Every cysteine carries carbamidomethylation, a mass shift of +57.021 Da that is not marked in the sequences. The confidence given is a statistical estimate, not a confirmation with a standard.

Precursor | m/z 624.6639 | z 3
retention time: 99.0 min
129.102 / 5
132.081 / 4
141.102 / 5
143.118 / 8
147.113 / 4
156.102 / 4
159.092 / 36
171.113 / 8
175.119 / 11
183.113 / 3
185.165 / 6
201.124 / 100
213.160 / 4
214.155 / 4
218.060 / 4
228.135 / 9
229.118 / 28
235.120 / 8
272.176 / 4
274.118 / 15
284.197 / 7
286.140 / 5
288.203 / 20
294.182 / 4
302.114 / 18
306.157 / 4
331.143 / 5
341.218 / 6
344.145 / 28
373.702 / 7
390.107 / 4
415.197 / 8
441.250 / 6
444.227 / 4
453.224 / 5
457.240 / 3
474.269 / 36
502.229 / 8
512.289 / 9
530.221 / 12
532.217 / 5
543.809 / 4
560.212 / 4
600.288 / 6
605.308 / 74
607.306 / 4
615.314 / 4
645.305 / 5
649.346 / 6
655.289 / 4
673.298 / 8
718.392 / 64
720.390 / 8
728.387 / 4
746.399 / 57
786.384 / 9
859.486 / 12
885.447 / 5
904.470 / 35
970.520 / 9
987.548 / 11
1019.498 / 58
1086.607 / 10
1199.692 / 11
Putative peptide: LGDGCGILVQIPHAFFK
Estimated probability: 99%
PTMs: only the fixed ones | Precursor mass error: -3.5 ppm | Intensity explained: 28% | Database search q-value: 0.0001 | Source protein: Glutamate synthase [NADPH] large chain (LMG27198_20000, A0A9W6LRY4) | Precursor neutral mass: 1870.970 Da
Fragment assignments: 147.113 y1, 294.182 y2, 441.250 y3, 512.289 y4, 649.346 y5, 746.399 y6, 373.702 y6++, 859.486 y7, 987.548 y8, 1086.607 y9, 543.809 y9++, 1199.692 y10, 171.113 b2, 286.140 b3, 560.212 b6, 673.298 b7, 786.384 b8, 885.447 b9, 129.102 y1-H2O, 970.520 y8-NH3, 655.289 b7-H2O, 143.118 a2, 532.217 a6, 645.305 a7, 284.197 int. GIL, 306.157 int. PHA, 331.143 int. CGI, 341.218 int. LVQ, 390.107 int. GDGC, 444.227 int. CGIL, 453.224 int. PHAF

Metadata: The origin of the sample is Methylocystis hydrogenophila. Conditions of this sample: strain: SC2; material: cells. Protease: trypsin. The measurements were made on Q Exactive.